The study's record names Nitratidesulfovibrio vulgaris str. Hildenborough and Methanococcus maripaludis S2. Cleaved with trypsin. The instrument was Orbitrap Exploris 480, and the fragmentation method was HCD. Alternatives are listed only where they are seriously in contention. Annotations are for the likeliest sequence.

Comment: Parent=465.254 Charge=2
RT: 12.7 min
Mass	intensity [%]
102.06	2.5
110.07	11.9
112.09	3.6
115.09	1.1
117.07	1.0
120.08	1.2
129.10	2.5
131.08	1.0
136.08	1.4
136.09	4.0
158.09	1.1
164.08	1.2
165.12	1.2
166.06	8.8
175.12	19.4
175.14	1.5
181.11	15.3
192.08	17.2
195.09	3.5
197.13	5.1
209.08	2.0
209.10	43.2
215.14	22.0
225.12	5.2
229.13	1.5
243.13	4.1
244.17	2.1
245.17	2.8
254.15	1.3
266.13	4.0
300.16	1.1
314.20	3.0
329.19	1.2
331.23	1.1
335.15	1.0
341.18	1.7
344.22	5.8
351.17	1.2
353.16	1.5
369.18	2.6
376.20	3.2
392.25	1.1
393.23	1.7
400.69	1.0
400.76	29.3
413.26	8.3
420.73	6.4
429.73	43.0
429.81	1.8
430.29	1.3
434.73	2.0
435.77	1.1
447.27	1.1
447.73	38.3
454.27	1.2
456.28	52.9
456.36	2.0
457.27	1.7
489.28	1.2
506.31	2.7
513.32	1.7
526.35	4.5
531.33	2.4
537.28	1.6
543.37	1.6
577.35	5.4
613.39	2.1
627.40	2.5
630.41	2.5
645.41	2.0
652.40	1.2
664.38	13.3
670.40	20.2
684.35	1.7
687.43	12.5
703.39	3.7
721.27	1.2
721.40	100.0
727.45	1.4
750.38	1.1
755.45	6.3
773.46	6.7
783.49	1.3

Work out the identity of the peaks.
175.12: y1, 393.23: y3, 506.31: y4, 577.35: y5, 664.38: y6, 721.40: y7, 429.73: y8^2, 209.10: b2, 266.13: b3, 353.16: b4, 537.28: b6, 684.35: b7, 158.09: y1-NH3, 229.13: y2-NH3, 376.20: y3-NH3, 489.28: y4-NH3, 703.39: y7-H2O, 420.73: y8-H2O^2, 335.15: b4-H2O, 181.11: a2, 195.09: internal HG, 329.19: internal GSAL, 110.07: imm. H, 112.09: imm. R-NH3, 120.08: imm. F

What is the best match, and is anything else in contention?
AHGSALFAR
ID confidence: high, 99%
Runners-up: none found
Probable co-eluting peptide: ELGSIVRR, charge 2, m/z 465.28; its peaks: 243.13: b2, 300.16: b3, 430.29: y3, 543.37: y4, 630.41: y5, 687.43: y6, 755.45: b7